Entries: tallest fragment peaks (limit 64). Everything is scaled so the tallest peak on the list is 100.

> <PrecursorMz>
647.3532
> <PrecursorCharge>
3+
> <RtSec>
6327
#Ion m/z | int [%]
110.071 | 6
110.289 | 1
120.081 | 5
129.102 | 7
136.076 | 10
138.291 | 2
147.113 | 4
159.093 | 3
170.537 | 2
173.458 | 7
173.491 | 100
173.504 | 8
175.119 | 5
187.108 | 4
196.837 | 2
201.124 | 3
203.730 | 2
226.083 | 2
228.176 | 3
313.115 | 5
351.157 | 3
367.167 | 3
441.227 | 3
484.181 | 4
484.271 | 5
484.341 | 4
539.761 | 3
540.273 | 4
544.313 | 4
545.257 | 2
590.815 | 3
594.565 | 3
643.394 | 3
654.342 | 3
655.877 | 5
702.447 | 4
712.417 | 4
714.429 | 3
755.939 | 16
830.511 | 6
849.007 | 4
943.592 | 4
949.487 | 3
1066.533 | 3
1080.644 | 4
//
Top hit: ENSVSITEHLQVITTLR (99%)
Modified residues: none | Formula: C83H142N24O29 | Monoisotopic mass: 1939.0375 Da | Error: +0.2 ppm | Intensity explained: 22% | Bond coverage: 8 of 16 | Protein match: Ankycorbin (RAI14, Q9P0K7) | Species: Homo sapiens | Observed mass: 1939.038 Da | Stretches of unproven order: E1-V4, T7-E8, V12-L16
Labelled peaks: 110.071 (Imm-H), 175.119 (y1+), 226.083 (b2-H2O+), 313.115 (b3-H2O+), 655.877 (y11++), 702.447 (y6+), 712.417 (y12++), 755.939 (y13++), 830.511 (y7+), 943.592 (y8+), 1080.644 (y9+)

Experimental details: The specimen is from Homo sapiens. Sample conditions: material: immortalized podocytes, streptavidin pulldown; treatment: BioID bait Rac1; genotype: nucleotide-free mutant. The sample was digested using trypsin. Acquired on Orbitrap Fusion.